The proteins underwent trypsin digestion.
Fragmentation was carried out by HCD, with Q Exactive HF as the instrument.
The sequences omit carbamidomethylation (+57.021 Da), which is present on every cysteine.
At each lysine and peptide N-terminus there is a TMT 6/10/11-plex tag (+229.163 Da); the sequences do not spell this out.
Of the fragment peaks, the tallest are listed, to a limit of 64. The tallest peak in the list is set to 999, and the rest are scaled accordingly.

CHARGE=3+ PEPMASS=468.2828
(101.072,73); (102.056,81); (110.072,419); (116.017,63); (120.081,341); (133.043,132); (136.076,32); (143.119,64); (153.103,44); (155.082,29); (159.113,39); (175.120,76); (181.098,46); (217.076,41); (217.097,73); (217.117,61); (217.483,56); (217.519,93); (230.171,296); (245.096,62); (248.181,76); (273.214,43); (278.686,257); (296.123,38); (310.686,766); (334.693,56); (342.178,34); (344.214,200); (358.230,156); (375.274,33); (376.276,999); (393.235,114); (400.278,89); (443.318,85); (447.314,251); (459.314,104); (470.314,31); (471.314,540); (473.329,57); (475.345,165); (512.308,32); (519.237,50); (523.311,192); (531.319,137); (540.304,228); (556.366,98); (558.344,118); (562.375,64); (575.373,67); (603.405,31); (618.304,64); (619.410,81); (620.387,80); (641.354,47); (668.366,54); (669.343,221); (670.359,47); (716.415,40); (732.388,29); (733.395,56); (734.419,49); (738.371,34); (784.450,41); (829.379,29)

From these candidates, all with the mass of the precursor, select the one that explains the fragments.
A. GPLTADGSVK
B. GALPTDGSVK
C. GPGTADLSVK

Option B. Matched b and y ions stand at 6 for A, 8 for B and 3 for C.

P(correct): 0.99
Peak identities:
y1: 376.276
b3: 471.314
cleaved tag: 230.171
y8^2: 523.311
y2: 475.345
b2: 358.230
a3: 443.318
y3: 562.375
y5: 734.419
b6: 784.450
y5-H2O: 716.415